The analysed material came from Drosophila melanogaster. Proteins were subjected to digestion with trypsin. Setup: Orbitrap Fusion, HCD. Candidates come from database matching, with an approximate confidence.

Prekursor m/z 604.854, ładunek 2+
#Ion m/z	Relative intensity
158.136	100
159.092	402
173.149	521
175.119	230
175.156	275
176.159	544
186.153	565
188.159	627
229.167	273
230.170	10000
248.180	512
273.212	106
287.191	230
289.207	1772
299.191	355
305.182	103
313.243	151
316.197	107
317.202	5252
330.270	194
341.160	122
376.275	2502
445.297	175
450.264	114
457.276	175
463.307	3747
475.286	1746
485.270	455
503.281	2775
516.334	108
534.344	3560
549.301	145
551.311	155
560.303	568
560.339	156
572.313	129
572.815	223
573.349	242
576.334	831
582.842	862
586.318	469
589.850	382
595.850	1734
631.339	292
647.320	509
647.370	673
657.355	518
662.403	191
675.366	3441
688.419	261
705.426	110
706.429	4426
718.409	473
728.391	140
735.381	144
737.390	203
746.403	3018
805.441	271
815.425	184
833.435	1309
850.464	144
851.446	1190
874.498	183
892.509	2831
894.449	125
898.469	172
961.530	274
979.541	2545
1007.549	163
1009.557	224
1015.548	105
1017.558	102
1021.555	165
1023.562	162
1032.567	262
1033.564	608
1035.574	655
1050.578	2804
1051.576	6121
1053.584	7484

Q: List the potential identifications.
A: (+229.16)-SWTAASK(+229.16)
P(correct): 95%

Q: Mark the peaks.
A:
m/z 159.092: imm. W
m/z 230.170: intact tag
m/z 289.207: a1
m/z 317.202: b1
m/z 376.275: y1
m/z 445.297: y2-H2O
m/z 463.307: y2
m/z 475.286: a2
m/z 485.270: b2-H2O
m/z 503.281: b2
m/z 516.334: y3-H2O
m/z 534.344: y3
m/z 576.334: a3
m/z 586.318: b3-H2O
m/z 595.850: precursor-H2O++
m/z 647.370: a4
m/z 657.355: b4-H2O
m/z 675.366: b4
m/z 688.419: y5-H2O
m/z 706.429: y5
m/z 718.409: a5
m/z 728.391: b5-H2O
m/z 746.403: b5
m/z 805.441: a6
m/z 815.425: b6-H2O
m/z 833.435: b6
m/z 874.498: y6-H2O
m/z 892.509: y6

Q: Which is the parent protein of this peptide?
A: RE66761p (Tom70, Q8MT29), residues 36 to 42; the same sequence is also encoded elsewhere (other genes: 1).

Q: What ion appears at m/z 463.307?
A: The ion y2 accounts for m/z 463.307: the last 2 residues (SK), charge 1+.

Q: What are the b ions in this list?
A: b1, b2, b4, b5 and b6.

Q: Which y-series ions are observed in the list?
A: y1, y2, y3, y5 and y6.